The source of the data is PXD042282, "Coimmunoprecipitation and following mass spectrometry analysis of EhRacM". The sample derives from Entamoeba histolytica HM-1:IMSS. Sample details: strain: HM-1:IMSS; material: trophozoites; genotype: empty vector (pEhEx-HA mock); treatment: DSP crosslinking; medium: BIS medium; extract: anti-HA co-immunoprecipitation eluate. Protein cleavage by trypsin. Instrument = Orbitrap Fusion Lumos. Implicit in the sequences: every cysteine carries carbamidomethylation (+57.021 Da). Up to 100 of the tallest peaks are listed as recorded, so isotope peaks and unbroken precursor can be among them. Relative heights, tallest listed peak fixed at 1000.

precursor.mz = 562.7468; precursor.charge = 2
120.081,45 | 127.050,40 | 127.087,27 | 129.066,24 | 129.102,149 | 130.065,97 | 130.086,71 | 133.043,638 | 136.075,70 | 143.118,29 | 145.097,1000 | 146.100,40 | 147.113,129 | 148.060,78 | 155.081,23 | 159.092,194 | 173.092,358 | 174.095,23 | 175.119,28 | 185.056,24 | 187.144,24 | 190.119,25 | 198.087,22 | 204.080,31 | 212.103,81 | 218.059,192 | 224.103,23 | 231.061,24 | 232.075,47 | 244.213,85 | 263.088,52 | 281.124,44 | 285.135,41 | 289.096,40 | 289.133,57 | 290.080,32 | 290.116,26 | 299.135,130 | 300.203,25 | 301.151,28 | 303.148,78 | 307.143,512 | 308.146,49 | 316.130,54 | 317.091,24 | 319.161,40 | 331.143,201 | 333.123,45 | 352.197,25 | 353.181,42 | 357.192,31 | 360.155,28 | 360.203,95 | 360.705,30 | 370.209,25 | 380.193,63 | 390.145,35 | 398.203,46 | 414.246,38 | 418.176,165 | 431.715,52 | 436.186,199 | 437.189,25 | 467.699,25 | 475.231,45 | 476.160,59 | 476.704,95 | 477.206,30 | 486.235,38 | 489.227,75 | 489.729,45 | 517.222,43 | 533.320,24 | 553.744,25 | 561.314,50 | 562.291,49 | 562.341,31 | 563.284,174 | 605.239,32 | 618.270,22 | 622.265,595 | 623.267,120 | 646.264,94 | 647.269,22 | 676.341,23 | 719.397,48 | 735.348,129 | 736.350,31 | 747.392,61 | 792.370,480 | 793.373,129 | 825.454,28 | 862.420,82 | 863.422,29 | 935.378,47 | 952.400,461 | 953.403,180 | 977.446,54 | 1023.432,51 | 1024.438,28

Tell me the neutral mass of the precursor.
Result 1123.479 Da; calc: (m/z − 1.00728) × 2.

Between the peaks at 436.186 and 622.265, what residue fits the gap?
They sit 186.079 apart, and that matches tryptophan (W) (residue mass 186.079).

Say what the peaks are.
* 147.11 = y1+ +K
* 307.14 = y2+ +C
* 436.19 = y3+ +E
* 622.27 = y4+ +W
* 735.35 = y5+ +I
* 792.37 = y6+ +G
* 952.40 = y7+ +C
* 476.70 = y7++
* 1023.43 = y8+ +A
* 173.09 = b2+ +TA
* 333.12 = b3+ +C
* 390.15 = b4+ +G
* 129.10 = y1-H2O+
* 130.09 = y1-NH3+
* 289.13 = y2-H2O+
* 290.12 = y2-NH3+
* 418.18 = y3-H2O+
* 605.24 = y4-NH3+
* 935.38 = y7-NH3+
* 467.70 = y7-H2O++
* 155.08 = b2-H2O+
* 145.10 = a2+
* 553.74 = prec-H2O++
* 204.08 = int. AC-CO
* 218.06 = int. CG
* 232.08 = int. AC
* 289.10 = int. ACG
* 290.08 = int. EC
* 316.13 = int. WE
* 331.14 = int. CGI
* 357.19 = int. GIW
* 476.16 = int. WEC
* 486.24 = int. GIWE
* 517.22 = int. CGIW
* 133.04 = immonium C(cam)
* 159.09 = immonium W
* 146.10 = a2+ isotope
* 174.10 = b2+ isotope
* 308.15 = y2+ isotope
* 437.19 = y3+ isotope
* 477.21 = y7++ isotope
* 623.27 = y4+ isotope
* 736.35 = y5+ isotope
* 793.37 = y6+ isotope
* 953.40 = y7+ isotope
* 1024.44 = y8+ isotope

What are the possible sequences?
TACGIWECK (confident, 99%)

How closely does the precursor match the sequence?
The calculated m/z equals 562.7468; accordingly, the error equals 0.0 ppm.

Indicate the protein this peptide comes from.
60S ribosomal protein L37a, putative (EHI_008650, A0A175JXH6), residues 50 to 58 (shared; other genes: 1).